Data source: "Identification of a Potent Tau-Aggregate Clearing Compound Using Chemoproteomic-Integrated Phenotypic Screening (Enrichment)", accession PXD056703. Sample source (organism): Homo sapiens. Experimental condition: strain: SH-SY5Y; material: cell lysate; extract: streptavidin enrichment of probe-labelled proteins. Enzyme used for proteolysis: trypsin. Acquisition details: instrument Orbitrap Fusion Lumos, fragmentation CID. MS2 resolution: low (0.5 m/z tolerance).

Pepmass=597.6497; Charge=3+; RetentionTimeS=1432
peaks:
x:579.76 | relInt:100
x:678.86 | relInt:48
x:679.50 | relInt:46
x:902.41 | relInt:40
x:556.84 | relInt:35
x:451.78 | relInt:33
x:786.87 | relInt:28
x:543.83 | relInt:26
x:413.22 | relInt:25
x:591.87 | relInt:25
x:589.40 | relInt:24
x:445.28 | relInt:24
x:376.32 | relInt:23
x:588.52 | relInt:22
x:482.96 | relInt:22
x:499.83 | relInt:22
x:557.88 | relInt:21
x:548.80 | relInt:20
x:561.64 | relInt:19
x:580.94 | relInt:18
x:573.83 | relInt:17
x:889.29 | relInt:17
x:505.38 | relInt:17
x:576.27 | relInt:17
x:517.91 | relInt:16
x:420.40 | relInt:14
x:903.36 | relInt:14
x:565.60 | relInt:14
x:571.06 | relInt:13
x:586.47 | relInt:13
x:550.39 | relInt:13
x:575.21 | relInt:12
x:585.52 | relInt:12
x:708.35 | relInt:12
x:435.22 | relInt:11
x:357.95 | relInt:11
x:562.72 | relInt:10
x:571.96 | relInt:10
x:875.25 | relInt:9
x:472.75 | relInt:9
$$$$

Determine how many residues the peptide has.
Number of residues: 13.

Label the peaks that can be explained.
376.32 is y1+ +K(+229.16) | 505.38 is y2+ +E | 902.41 is y7+ | 451.78 is y7++ | 678.86 is y9++ +PK(+229.16) | 786.87 is y11++ +DT | 435.22 is b4+ | 889.29 is b6+ +PK(+229.16) | 445.28 is b6++ | 586.47 is b10++ | 708.35 is b12++ +DE | 591.87 is precursor-H2O+++ | 903.36 is y7+ isotope

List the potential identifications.
AM(+15.99)DTPK(+229.16)PAGGDEK(+229.16) [secure]

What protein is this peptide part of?
Proliferation marker protein Ki-67 (MKI67, P46013), residues 2265 to 2277.

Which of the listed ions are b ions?
b4, b6, b10 and b12.